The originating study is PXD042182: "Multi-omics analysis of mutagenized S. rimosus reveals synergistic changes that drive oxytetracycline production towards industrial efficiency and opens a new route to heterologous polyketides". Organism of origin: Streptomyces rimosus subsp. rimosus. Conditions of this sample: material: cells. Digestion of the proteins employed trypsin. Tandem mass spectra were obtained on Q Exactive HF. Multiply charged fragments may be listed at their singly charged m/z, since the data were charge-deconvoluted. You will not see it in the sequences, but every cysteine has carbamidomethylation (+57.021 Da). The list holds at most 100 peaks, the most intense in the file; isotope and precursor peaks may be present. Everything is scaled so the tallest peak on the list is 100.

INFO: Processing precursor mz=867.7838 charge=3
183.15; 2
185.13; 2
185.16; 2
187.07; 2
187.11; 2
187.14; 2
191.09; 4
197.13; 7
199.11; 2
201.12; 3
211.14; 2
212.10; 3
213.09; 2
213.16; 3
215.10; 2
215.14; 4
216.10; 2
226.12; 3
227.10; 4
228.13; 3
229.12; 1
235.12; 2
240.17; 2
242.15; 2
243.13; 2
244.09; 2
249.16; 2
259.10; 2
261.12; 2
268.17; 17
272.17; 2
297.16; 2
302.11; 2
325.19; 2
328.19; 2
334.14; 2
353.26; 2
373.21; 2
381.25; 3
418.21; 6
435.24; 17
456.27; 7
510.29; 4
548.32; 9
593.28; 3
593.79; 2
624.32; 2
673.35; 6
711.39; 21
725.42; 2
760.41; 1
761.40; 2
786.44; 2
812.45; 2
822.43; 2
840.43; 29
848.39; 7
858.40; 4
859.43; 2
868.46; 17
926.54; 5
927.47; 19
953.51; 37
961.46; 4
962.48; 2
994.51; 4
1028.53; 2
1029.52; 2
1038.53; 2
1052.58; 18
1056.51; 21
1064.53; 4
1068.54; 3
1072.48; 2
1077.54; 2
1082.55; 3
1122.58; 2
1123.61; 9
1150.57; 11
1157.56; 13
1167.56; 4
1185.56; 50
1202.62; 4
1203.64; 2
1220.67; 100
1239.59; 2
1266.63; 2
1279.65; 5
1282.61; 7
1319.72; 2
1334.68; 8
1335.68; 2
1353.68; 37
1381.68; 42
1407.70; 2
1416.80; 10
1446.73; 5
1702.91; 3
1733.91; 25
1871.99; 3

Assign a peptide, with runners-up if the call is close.
IWRPTASDEEPVPAVLEYIPYR (firm)

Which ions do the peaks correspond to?
183.15 [int(IP-CO)]; 185.16 [int(VL-CO)]; 197.13 [int(PV)]; 199.11 [int(PT)]; 211.14 [int(IP)]; 213.16 [int(VL)]; 215.14 [int(LE-CO)]; 227.10 [int(EP)]; 243.13 [int(LE)]; 259.10 [int(EE)]; 268.17 [int(VPA)]; 272.17 [a2]; 381.25 [int(PAVL)]; 418.21 [y3-NH3]; 435.24 [y3]; 456.27 [b3]; 510.29 [int(PAVLE)]; 548.32 [y4]; 593.28 [b10²⁺]; 711.39 [y5]; 725.42 [b6]; 812.45 [b7]; 822.43 [y6-H2O]; 840.43 [y6]; 927.47 [b8]; 953.51 [y7]; 1052.58 [y8]; 1056.51 [b9]; 1064.53 [y19-H2O²⁺]; 1123.61 [y9]; 1157.56 [a10]; 1167.56 [b10-H2O]; 1185.56 [b10]; 1203.64 [y10-NH3]; 1220.67 [y10]; 1282.61 [b11]; 1353.68 [a12]; 1381.68 [b12]; 1416.80 [y12]

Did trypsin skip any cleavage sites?
No site was missed.

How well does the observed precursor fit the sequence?
m/z (calc) = 867.7831; error = +0.8 ppm.

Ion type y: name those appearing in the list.
y3, y4, y5, y6, y7, y8, y9, y10 and y12.